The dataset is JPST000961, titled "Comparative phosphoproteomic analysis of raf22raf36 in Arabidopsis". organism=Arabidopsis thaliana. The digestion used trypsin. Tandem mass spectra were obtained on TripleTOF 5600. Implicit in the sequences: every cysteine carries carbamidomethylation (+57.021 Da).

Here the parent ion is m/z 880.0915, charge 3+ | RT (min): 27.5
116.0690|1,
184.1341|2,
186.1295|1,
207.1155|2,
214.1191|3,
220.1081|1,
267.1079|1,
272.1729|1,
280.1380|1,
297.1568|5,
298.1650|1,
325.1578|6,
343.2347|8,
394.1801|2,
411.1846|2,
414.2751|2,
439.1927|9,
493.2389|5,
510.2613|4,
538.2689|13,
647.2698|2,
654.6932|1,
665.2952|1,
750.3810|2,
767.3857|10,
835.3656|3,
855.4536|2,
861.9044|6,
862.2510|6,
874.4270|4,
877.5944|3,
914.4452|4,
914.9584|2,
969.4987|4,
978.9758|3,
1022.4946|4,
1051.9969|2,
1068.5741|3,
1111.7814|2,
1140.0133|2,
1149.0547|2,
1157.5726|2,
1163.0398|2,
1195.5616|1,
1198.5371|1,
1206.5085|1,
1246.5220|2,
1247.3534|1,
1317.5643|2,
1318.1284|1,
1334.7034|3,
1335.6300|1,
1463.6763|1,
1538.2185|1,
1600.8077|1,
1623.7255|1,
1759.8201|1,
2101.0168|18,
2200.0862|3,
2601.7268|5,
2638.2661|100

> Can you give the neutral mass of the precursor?
That works out to 2637.253 Da: (m/z − 1.00728) × 3.

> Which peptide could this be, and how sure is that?
1) [Gln->pyro-Glu]-QNVNVGSEINHEHEVNANQQAPVK (prob. 0.99)

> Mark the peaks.
2638.27 prec+, 2101.02 y19+, 538.27 b5+, 439.19 b4+, 343.23 y3+, 297.16 a3+, 914.45 y16++, 969.50 y9+, 1022.49 y18++, 874.43 prec-NH3+++, 835.37 b15++, 1334.70 y12+, 978.98 y17++, 2200.09 y20+, 1068.57 y10+, 855.45 y8+, 1149.05 y21-NH3++, 414.28 y4+, 1140.01 b21-NH3++, 1157.57 y21++, 665.30 b7-NH3+, 1600.81 y14+

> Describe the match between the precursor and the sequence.
The m/z calculates to 880.0917, so the error is -0.2 ppm.

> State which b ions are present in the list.
b4, b5 and b15.

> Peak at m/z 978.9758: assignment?
The peak at m/z 978.9758 is assigned to y17++, which represents the last 17 residues (EINHEHEVNANQQAPVK), charge 2+.